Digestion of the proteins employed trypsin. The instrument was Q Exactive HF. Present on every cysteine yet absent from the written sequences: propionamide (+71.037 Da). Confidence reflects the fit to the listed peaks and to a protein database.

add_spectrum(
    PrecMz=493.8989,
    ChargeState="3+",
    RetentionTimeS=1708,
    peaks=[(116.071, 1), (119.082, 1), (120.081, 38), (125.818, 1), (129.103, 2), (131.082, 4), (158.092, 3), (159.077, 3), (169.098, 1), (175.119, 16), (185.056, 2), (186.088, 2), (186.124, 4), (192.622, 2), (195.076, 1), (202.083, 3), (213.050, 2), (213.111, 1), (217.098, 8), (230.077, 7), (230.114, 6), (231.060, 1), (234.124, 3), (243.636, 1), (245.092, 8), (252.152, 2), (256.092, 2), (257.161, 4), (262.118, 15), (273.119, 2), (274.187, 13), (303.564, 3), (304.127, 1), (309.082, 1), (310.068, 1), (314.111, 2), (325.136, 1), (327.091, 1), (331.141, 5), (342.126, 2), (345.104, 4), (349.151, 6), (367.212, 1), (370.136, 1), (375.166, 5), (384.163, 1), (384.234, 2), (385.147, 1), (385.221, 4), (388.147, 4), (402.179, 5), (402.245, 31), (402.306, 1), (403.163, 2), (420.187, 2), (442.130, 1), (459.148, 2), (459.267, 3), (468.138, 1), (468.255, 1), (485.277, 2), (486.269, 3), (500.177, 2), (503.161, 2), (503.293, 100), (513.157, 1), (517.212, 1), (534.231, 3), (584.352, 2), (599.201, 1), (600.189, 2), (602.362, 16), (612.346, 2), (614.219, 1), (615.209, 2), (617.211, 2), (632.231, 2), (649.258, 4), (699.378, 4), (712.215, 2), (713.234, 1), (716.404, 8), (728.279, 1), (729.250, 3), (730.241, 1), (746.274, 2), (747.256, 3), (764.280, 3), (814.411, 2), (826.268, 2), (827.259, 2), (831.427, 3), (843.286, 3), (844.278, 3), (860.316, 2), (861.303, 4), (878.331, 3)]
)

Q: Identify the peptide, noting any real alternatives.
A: FNSANDDNVTQVR
Est. probability: 0.99

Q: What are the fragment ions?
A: imm F at 120.081 | internal SA-CO at 131.082 | y_1-NH3 at 158.092 | internal SA at 159.077 | y_1 at 175.119 | internal AN at 186.088 | internal NS at 202.083 | internal ND at 230.077 | internal TQ at 230.114 | internal DD at 231.060 | a_2 at 234.124 | y_4-NH3 2+ at 243.636 | b_2-NH3 at 245.092 | y_4 2+ at 252.152 | y_2-NH3 at 257.161 | b_2 at 262.118 | internal NSA at 273.119 | y_2 at 274.187 | b_3-H2O at 331.141 | internal NDD at 345.104 | b_3 at 349.151 | y_3-H2O at 384.234 | y_3-NH3 at 385.221 | internal SAND at 388.147 | b_4-H2O at 402.179 | y_3 at 402.245 | b_4-NH3 at 403.163 | b_4 at 420.187 | internal NDDN at 459.148 | y_4-H2O at 485.277 | y_4-NH3 at 486.269 | y_4 at 503.293 | b_5 at 534.231 | y_5-H2O at 584.352 | y_5 at 602.362 | b_6-NH3 at 632.231 | b_6 at 649.258 | y_6-NH3 at 699.378 | y_6 at 716.404 | b_7-H2O at 746.274 | b_7-NH3 at 747.256 | b_7 at 764.280 | y_7-NH3 at 814.411 | y_7 at 831.427 | b_8-H2O at 860.316 | b_8-NH3 at 861.303 | b_8 at 878.331

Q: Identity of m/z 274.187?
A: What appears at m/z 274.187 is y_2, namely the last 2 residues (VR), charge 1+.

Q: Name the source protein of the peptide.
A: Catalase (CAT, P00432), residues 432 to 444.

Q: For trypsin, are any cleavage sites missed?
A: Count: 0.